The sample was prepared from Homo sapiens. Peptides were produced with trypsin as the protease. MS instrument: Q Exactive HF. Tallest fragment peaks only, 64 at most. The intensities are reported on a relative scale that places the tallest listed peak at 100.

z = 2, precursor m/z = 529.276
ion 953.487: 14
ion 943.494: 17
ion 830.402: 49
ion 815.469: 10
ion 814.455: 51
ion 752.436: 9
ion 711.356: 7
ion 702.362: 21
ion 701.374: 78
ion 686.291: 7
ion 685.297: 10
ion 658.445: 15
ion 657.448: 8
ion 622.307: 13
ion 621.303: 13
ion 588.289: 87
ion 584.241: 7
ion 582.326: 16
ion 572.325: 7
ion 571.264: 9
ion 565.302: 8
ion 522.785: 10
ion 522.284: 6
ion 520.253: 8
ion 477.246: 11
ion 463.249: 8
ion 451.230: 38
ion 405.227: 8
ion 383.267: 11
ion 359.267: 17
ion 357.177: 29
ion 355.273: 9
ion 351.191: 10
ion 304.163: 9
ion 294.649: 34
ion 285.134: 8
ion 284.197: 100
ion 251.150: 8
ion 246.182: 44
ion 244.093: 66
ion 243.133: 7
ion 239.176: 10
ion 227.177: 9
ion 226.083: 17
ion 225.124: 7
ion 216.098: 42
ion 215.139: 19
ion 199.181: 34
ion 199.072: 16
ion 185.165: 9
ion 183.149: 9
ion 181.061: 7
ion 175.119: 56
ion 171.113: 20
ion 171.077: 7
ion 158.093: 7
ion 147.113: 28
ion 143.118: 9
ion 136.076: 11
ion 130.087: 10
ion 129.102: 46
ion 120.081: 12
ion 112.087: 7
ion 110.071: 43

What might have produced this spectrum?
NELLHFER, 99%

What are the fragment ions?
y4+: 588.289
y5+: 701.374
b2+: 244.093
y1+: 175.119
y6+: 814.455
imm. H: 110.071
a2+: 216.098
y3+: 451.230
LL-CO internal: 199.181
y4++: 294.649
b3+: 357.177
EL-CO internal: 215.139
b2-H2O+: 226.083
y7+: 943.494
imm. F: 120.081
y5++: 351.191
LL internal: 227.177
y2+: 304.163
y4-NH3+: 571.264
HF internal: 285.134
LH internal: 251.150
y7-H2O++: 463.249
y1-NH3+: 158.093
imm. R-NH3: 112.087
EL internal: 243.133
EL-H2O internal: 225.124

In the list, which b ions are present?
b2 and b3.

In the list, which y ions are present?
y1, y2, y3, y4, y5, y6 and y7.

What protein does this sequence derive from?
Basement membrane-specific heparan sulfate proteoglycan core protein (HSPG2, P98160), residues 3347 to 3354.